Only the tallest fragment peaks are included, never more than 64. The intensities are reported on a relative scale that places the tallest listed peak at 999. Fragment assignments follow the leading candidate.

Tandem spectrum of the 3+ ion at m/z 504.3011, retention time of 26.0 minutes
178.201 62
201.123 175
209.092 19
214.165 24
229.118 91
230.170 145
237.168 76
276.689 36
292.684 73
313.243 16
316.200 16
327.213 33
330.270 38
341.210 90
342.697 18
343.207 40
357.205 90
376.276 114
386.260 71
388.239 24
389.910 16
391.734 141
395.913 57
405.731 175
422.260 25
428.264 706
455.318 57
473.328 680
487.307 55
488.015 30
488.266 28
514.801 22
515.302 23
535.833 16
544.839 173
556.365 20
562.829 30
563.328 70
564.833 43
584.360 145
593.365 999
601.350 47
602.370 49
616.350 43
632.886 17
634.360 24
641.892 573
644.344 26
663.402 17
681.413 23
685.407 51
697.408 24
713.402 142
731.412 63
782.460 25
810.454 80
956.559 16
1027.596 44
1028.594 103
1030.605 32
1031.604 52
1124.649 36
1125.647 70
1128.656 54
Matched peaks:
mz,ion
376.28,y1
473.33,y2
237.17,y2^2
602.37,y3
731.41,y4
544.84,y5^2
593.37,y6^2
395.91,y6^3
641.89,y7^2
428.26,y7^3
229.12,b2
455.32,y2-H2O
584.36,y3-H2O
292.68,y3-H2O^2
713.40,y4-H2O
357.21,y4-H2O^2
535.83,y5-H2O^2
632.89,y7-H2O^2
697.41,y8-H2O^2
201.12,a2
487.31,internal K[+229.1629]E
616.35,internal K[+229.1629]EE
681.41,internal EPPK[+229.1629]
810.45,internal PPK[+229.1629]EE
230.17,intact tag
Putative peptide: VEPPK[+229.1629]EEPK[+229.1629]
Certainty: confident, 99%
PTMs: a TMT 6/10/11-plex tag on K5 and a TMT 6/10/11-plex tag on K9 | Monoisotopic mass: 1509.8808 Da | Explained intensity: 73% | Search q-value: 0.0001 | From protein: Heat shock 70 kDa protein 4 (Hspa4, Q61316)

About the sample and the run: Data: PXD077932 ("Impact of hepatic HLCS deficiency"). The sample was sourced from Mus musculus. Conditions of this sample: run type: fraction series; material: liver; genotype: Hlcs floxed; time: 24 h fasted; tmt mix: eGFP-injected control and iCre-injected Hlcs liver knockout; fraction: 11. Digestion: trypsin. For these measurements the instrument was Orbitrap Fusion Lumos and fragmentation was done by HCD.